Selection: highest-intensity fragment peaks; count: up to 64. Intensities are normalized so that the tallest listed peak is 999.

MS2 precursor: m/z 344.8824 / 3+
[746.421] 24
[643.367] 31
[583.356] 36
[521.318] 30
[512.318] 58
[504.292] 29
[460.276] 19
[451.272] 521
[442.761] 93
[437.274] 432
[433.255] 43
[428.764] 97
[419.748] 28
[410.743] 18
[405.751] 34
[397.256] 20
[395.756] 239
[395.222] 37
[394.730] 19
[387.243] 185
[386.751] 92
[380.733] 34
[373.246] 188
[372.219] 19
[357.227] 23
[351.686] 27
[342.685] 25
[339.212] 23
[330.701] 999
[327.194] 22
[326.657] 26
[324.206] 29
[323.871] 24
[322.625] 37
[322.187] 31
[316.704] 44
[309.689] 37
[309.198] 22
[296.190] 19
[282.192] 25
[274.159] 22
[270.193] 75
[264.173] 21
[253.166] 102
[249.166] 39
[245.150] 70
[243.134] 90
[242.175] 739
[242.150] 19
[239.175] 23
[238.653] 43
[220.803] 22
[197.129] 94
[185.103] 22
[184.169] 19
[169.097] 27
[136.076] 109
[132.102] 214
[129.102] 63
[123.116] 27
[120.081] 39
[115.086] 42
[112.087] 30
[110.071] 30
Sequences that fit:
1. IRYARIQL - confident, 99%
Formula: C47H81N15O11 | Calculated monoisotopic mass: 1031.6240 Da | Error: +1.3 ppm | Share of listed intensity explained: 51% | Observed mass: 1031.625 Da
Matched peaks: 330.701 = b5^2, 451.272 = b7^2, 132.102 = y1, 373.246 = y3, 387.243 = b6^2, 136.076 = imm(Y), 253.166 = b2-17, 442.761 = b7-17^2, 243.134 = y2-17, 270.193 = b2, 512.318 = y4-17, 433.255 = b3, 583.356 = y5-17, 643.367 = b5-17, 322.187 = b5-17^2, 112.087 = imm(R-17), 504.292 = b4, 746.421 = y6-17, 242.150 = y2-18, 460.276 = y7^2

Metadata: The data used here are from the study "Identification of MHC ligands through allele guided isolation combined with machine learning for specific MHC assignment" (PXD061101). Species: Homo sapiens. Conditions of this sample: strain: LP-1; material: cell line MHC class I immunopeptides; extract: 35% acetonitrile C18 elution. No digest: the peptides were measured without adding a protease. Which instrument and fragmentation? Q Exactive and HCD.